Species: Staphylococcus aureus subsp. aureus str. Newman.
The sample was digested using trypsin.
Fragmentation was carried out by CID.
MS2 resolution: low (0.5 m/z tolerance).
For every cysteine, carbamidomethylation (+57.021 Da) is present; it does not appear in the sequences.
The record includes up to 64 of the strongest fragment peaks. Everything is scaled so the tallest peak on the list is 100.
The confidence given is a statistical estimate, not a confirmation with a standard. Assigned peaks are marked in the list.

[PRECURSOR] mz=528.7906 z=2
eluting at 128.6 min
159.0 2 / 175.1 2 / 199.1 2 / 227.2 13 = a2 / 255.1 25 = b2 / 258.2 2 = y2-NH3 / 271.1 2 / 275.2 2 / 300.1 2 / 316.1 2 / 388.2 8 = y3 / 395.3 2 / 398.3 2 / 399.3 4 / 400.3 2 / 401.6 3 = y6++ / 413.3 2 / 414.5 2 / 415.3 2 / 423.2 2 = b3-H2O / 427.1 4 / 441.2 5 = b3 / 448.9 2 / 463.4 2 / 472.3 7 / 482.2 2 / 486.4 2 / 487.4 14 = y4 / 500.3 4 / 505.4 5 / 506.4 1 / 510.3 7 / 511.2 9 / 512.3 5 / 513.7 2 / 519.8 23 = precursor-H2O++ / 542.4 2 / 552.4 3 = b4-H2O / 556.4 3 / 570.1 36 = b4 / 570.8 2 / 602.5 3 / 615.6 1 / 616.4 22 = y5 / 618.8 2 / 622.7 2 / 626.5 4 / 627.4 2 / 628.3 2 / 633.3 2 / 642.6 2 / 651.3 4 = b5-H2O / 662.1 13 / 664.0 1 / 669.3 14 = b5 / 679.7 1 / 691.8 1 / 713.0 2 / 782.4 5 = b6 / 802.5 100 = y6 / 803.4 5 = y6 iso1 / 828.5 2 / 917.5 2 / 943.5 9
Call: (+26)-IDWEVLQK 0.80